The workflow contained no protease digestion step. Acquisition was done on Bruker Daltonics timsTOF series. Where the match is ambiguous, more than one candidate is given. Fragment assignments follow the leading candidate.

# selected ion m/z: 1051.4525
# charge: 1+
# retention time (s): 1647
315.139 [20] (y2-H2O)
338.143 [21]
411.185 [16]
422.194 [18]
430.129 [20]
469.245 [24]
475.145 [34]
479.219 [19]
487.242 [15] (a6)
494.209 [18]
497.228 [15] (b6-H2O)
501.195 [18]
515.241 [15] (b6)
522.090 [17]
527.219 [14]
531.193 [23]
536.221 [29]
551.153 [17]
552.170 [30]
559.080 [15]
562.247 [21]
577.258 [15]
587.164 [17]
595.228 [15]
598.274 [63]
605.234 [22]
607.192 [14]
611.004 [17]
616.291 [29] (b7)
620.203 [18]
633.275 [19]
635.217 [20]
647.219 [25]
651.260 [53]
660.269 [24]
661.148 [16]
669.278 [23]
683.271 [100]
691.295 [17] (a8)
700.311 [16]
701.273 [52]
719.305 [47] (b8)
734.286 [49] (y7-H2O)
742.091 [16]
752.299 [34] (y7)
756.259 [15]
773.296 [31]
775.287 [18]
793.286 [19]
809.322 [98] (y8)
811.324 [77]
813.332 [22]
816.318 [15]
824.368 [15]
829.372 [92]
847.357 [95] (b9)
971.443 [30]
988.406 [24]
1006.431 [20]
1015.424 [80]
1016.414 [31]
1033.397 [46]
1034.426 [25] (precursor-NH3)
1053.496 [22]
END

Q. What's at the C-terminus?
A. It is tryptophan (W).

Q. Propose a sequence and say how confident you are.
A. EIGTGGTCQW
Assignment confidence: 99%

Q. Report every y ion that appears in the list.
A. y7 and y8.

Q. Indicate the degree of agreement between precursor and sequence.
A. The theoretical value, m/z 1051.4513, yields a relative error of +1.1 ppm.

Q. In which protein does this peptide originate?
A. Protein transport protein Sec23A (SEC23A, Q15436), residues 437 to 446.

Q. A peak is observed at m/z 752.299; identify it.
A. m/z 752.299, ion y7, the last 7 residues (TGGTCQW), charge 1+.